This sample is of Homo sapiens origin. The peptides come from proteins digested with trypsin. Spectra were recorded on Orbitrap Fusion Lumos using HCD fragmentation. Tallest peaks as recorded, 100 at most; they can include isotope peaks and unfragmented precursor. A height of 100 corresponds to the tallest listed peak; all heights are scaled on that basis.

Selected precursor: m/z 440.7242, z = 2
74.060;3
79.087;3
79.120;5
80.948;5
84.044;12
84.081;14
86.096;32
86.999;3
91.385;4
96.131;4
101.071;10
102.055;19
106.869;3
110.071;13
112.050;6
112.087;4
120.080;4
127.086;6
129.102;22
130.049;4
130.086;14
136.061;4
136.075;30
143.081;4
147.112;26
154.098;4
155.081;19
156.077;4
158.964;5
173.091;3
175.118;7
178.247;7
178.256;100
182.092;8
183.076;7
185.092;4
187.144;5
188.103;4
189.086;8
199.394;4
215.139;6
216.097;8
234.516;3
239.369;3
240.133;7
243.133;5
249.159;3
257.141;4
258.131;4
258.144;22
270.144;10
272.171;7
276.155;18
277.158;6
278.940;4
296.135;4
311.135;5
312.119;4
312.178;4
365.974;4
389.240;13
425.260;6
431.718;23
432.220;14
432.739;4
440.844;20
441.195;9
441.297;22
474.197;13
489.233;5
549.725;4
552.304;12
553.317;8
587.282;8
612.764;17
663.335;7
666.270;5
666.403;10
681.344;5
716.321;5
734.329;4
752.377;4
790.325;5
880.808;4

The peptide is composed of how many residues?
It has 7 residues.

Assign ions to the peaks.
84.044,imm E-H2O
84.081,imm K-NH3
86.096,imm L/I
101.071,a(1)
102.055,imm E
129.102,y(1)-H2O
130.086,y(1)-NH3
136.075,imm Y
147.112,y(1)
182.092,b(2)-H2O
183.076,b(2)-NH3
258.144,y(2)-H2O
276.155,y(2)
277.158,y(2) M+1
311.135,b(3)-H2O
312.119,b(3)-NH3
389.240,y(3)
431.718,parent-H2O 2+
432.220,parent-H2O 2+ M+1
474.197,b(4)-H2O
552.304,y(4)
587.282,b(5)-H2O
663.335,y(5)-H2O
681.344,y(5)
716.321,b(6)-H2O
734.329,b(6)
752.377,y(6)

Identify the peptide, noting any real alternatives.
QAEYIEK [confident, 99%]